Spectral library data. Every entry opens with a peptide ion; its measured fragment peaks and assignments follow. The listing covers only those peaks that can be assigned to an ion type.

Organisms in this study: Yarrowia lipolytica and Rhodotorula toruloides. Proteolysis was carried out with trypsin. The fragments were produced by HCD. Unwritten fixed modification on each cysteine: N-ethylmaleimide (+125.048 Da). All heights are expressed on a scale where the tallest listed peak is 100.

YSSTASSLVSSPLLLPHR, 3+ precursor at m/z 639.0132
{136.075, 53.6} <imm. Y>
{175.118, 9.7} <y1>
{223.107, 38.9} <a2>
{251.102, 26.4} <b2>
{320.123, 9.7} <b3-H2O>
{409.230, 91.6} <y3>
{423.271, 42.6} <y7^2>
{466.787, 10.4} <y8^2>
{510.303, 9.5} <y9^2>
{522.315, 38.5} <y4>
{559.838, 8.8} <y10^2>
{635.398, 37.6} <y5>
{703.411, 20.9} <y13^2>
{738.929, 21.6} <y14^2>
{748.481, 15.4} <y6>
{779.356, 10.8} <b8-H2O>
{789.449, 7.6} <y15^2>
{797.371, 10.0} <b8>
{832.969, 33.2} <y16^2>
{845.533, 100.0} <y7>
{876.485, 21.1} <y17^2>
{932.567, 30.6} <y8>
{1019.597, 87.9} <y9>
{1118.667, 31.4} <y10>
Reliability: secure, 99%

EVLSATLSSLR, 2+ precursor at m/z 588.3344
{175.118, 6.0} <y1>
{201.123, 63.0} <a2>
{211.108, 12.0} <b2-H2O>
{229.118, 43.9} <b2>
{324.193, 9.6} <b3-H2O>
{342.202, 8.6} <b3>
{375.234, 7.4} <y3>
{408.734, 7.7} <y8-H2O^2>
{411.225, 9.7} <b4-H2O>
{462.267, 26.9} <y4>
{465.275, 7.9} <y9-H2O^2>
{575.351, 24.1} <y5>
{676.398, 64.2} <y6>
{729.426, 3.7} <y7-H2O>
{747.436, 52.1} <y7>
{816.457, 8.1} <y8-H2O>
{834.467, 100.0} <y8>
{947.550, 75.5} <y9>
Reliability: secure, 99%

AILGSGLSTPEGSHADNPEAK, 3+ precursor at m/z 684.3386
{157.132, 79.1} <a2>
{171.112, 7.1} <int LG>
{185.127, 47.5} <b2>
{218.148, 13.1} <y2>
{258.144, 7.3} <int LGS>
{298.211, 9.1} <b3>
{315.165, 6.8} <int LGSG>
{355.232, 5.9} <b4>
{444.244, 11.6} <y4>
{558.287, 12.2} <y5>
{622.966, 8.9} <y19^3>
{626.282, 72.7} <y12^2>
{673.312, 6.0} <y6>
{676.806, 29.2} <y13^2>
{711.321, 6.1} <y14-H2O^2>
{720.323, 61.6} <y14^2>
{744.349, 10.7} <y7>
{776.865, 17.4} <y15^2>
{805.374, 41.3} <y16^2>
{848.890, 36.6} <y17^2>
{868.395, 14.5} <y18-H2O^2>
{877.401, 100.0} <y18^2>
{881.408, 9.8} <y8>
{924.938, 10.1} <y19-H2O^2>
{933.942, 71.2} <y19^2>
{1025.461, 12.7} <y10>
{1154.500, 5.7} <y11>
{1251.557, 80.4} <y12>
{1352.602, 10.3} <y13>
{1439.633, 14.0} <y14>
Reliability: secure, 99%

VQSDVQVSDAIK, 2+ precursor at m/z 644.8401
{147.112, 3.6} <y1>
{200.139, 2.5} <a2>
{211.107, 14.9} <b2-NH3>
{228.134, 30.6} <b2>
{260.197, 1.3} <y2>
{302.134, 2.1} <int SDV>
{315.166, 3.5} <b3>
{331.234, 3.3} <y3>
{412.182, 2.2} <b4-H2O>
{413.167, 3.2} <b4-NH3>
{430.193, 6.8} <b4>
{446.261, 2.7} <y4>
{529.262, 3.4} <b5>
{533.294, 12.5} <y5>
{586.302, 14.6} <y11-H2O^2>
{595.307, 3.9} <y11^2>
{632.362, 10.5} <y6>
{635.836, 6.0} <precursor-H2O^2>
{636.328, 2.1} <precursor-NH3^2>
{640.290, 1.4} <b6-NH3>
{657.320, 1.4} <b6>
{742.407, 1.6} <y7-H2O>
{743.393, 4.6} <y7-NH3>
{760.420, 16.2} <y7>
{859.488, 10.2} <y8>
{974.514, 13.1} <y9>
{1043.531, 3.3} <y10-H2O>
{1061.546, 100.0} <y10>
{1172.577, 7.5} <y11-NH3>
{1189.600, 2.9} <y11>
Reliability: secure, 99%

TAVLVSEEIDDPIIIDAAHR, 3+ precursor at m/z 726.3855
{173.091, 47.2} <b2>
{175.118, 29.2} <y1>
{272.160, 71.2} <b3>
{385.243, 35.3} <b4>
{454.255, 28.3} <y4>
{682.366, 38.1} <y6>
{795.441, 47.0} <y7>
{847.422, 100.0} <y15^2>
{896.955, 77.0} <y16^2>
{908.531, 23.7} <y8>
{953.495, 44.1} <y17^2>
{1005.581, 82.8} <y9>
{1235.621, 42.2} <y11>
Reliability: secure, 99%